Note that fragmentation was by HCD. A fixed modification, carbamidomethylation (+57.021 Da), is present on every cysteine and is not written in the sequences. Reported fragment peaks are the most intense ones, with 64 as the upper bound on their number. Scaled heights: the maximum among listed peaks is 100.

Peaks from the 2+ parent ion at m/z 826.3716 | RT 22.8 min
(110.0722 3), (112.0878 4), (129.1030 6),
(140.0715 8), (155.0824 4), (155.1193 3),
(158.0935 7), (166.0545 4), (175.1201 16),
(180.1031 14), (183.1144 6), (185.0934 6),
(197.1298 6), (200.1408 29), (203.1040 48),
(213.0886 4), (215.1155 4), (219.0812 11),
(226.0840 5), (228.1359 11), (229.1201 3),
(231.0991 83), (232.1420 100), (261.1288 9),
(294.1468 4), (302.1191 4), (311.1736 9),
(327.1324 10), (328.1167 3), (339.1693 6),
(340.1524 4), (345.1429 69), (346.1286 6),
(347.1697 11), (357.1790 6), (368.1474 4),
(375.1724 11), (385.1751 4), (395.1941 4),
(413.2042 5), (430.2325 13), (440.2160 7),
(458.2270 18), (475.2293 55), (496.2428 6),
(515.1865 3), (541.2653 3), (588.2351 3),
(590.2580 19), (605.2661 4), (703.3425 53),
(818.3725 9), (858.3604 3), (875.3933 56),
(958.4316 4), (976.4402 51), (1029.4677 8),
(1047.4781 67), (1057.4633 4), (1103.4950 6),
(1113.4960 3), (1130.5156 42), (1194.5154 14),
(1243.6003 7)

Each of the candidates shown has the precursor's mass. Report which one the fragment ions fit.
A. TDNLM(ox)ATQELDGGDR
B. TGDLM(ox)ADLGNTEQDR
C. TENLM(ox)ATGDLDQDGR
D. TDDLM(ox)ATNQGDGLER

Which one? C, TENLM(ox)ATGDLDQDGR.

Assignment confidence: probable
What each peak is: 112.0878 is immonium R-NH3, 158.0935 is y1-NH3, 175.1201 is y1, 200.1408 is internal NL-CO, 203.1040 is a2, 213.0886 is b2-H2O, 215.1155 is y2-NH3, 219.0812 is internal M(ox)A, 228.1359 is internal NL, 229.1201 is internal DL, 231.0991 is b2, 232.1420 is y2, 261.1288 is internal LM(ox), 327.1324 is b3-H2O, 328.1167 is b3-NH3, 339.1693 is internal ENL-H2O, 345.1429 is b3, 347.1697 is y3, 357.1790 is internal ENL, 375.1724 is internal NLM(ox), 430.2325 is a4, 440.2160 is b4-H2O, 458.2270 is b4, 475.2293 is y4, 541.2653 is b5-CH4SO, 588.2351 is b5-NH3, 590.2580 is y5, 605.2661 is b5, 703.3425 is y6, 818.3725 is y7, 858.3604 is y8-NH3, 875.3933 is y8, 958.4316 is y9-H2O, 976.4402 is y9, 1029.4677 is y10-H2O, 1047.4781 is y10, 1130.5156 is y11-CH4SO, 1194.5154 is y11, 1243.6003 is y12-CH4SO